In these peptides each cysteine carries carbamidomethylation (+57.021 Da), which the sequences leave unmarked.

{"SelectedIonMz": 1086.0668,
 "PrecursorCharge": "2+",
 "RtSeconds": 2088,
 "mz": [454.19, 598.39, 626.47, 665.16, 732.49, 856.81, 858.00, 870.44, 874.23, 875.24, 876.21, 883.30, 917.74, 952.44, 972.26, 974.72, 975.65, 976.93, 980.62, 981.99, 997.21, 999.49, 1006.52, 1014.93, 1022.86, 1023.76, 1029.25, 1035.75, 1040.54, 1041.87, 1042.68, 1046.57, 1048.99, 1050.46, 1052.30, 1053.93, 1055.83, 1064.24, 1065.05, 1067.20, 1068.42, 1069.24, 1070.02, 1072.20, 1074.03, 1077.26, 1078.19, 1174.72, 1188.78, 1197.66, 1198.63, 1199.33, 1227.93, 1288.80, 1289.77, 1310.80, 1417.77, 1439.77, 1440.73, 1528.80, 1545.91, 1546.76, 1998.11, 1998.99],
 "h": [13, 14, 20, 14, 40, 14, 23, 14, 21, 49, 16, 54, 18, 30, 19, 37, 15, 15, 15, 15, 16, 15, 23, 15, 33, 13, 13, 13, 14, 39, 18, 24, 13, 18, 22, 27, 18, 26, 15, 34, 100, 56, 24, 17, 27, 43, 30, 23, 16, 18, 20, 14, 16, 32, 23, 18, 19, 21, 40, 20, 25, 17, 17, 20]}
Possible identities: {"VRQLEQENAELETTLLER": "confident, 99%"}
Elemental formula: C91H155N27O34; Mass error: -1.8 ppm; Matched intensity: 40%; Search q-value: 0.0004; Protein: Keratin, type I cuticular Ha7 (KRT37, O76014); Location: 122-139; Organism: Homo sapiens; Precursor neutral mass: 2170.119 Da; Order not fixed by the main ion series: V1-E5, T13-R18
Peak labels: 598.39 a5 | 626.47 b5 | 732.49 y6 | 883.30 b7 | 974.72 y8 | 975.65 y8+i | 980.62 b8-NH3 | 1068.42 b9 | 1069.24 b9+i | 1077.26 prec-H2O^2 | 1174.72 y10 | 1197.66 b10 | 1288.80 y11 | 1289.77 y11+i | 1310.80 b11 | 1417.77 y12 | 1439.77 b12 | 1528.80 y13-NH3 | 1545.91 y13 | 1546.76 y13+i

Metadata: Source species: Homo sapiens. Experimental condition: strain: HEK293T; material: nuclear extract; extract: Strep-Tactin pull-down. The proteins underwent trypsin digestion. Instrument: Orbitrap Fusion Lumos (fragmentation by CID). Expect fragment mass errors of up to 0.5 m/z.